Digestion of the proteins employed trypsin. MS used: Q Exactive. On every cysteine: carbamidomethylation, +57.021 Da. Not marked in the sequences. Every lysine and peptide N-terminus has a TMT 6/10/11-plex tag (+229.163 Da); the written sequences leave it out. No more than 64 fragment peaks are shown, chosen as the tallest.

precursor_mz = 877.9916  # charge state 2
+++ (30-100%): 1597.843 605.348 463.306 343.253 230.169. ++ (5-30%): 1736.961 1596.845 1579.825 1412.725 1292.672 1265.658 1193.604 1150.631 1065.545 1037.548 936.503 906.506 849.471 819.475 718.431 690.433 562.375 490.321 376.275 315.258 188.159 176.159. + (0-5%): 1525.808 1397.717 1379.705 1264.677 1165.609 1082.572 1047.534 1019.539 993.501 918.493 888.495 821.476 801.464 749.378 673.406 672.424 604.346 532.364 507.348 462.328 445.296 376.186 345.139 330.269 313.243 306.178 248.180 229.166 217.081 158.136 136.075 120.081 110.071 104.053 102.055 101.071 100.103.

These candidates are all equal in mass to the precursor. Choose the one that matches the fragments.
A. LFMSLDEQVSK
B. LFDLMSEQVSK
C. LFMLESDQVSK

Answer: B
b and y ions matched to peaks: 15 for A, 20 for B and 12 for C.

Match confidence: confident, 99%
Fragment matches:
- y1, 376.275
- y2, 463.306
- y3, 562.375
- y4, 690.433
- y5, 819.475
- y6, 906.506
- y7, 1037.548
- y8, 1150.631
- y9, 1265.658
- y10, 1412.725
- b1, 343.253
- b2, 490.321
- b3, 605.348
- b4, 718.431
- b5, 849.471
- b6, 936.503
- b7, 1065.545
- b8, 1193.604
- b9, 1292.672
- b10, 1379.705
- y2-H2O, 445.296
- y4-H2O, 672.424
- y4-NH3, 673.406
- y5-H2O, 801.464
- y6-H2O, 888.495
- y7-H2O, 1019.539
- b6-H2O, 918.493
- b7-H2O, 1047.534
- a1, 315.258
- a2, 462.328
- a5, 821.476
- a8, 1165.609
- a9, 1264.677
- internal-SE, 217.081
- internal-SEQ, 345.139
- internal-FDL, 376.186
- Imm-Q, 101.071
- Imm-E, 102.055
- Imm-M, 104.053
- Imm-F, 120.081
- tag ion, 230.169